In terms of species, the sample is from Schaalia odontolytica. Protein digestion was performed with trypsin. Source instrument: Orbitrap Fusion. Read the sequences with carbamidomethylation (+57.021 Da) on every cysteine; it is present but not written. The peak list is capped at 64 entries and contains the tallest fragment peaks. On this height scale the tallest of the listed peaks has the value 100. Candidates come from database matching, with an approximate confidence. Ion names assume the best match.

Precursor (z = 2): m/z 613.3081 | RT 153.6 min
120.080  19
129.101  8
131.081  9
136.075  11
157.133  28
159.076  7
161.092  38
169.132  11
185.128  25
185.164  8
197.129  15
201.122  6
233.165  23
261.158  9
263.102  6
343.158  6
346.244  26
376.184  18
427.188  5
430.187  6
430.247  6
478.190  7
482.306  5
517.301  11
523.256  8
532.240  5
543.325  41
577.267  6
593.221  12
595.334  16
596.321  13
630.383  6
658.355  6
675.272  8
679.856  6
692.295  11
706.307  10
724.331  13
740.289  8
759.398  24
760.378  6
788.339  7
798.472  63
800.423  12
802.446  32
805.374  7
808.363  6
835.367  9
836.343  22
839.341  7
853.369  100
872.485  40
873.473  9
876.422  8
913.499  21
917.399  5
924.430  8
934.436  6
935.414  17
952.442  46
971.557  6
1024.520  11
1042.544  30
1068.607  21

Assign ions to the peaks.
- immonium F, 120.08
- y(2), 161.09
- a(2), 233.17
- b(2), 261.16
- b(3), 376.18
- internal-FSNE, 478.19
- b(4), 523.26
- b(6)-H2O, 706.31
- b(6), 724.33
- b(7)-H2O, 835.37
- b(7)-NH3, 836.34
- b(7), 853.37
- b(8)-H2O, 934.44
- b(8)-NH3, 935.41
- b(8), 952.44

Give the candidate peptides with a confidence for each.
FIDFSNEVLAA (99%)

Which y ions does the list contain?
y2.

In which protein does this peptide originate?
Elongation factor Ts (tsf, A0A2X0VMH3), residues 89 to 99.

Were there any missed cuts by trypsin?
Zero missed sites.

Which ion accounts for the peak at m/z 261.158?
m/z: 261.158 | Ion: b(2) | Description: the first 2 residues (FI), charge 1+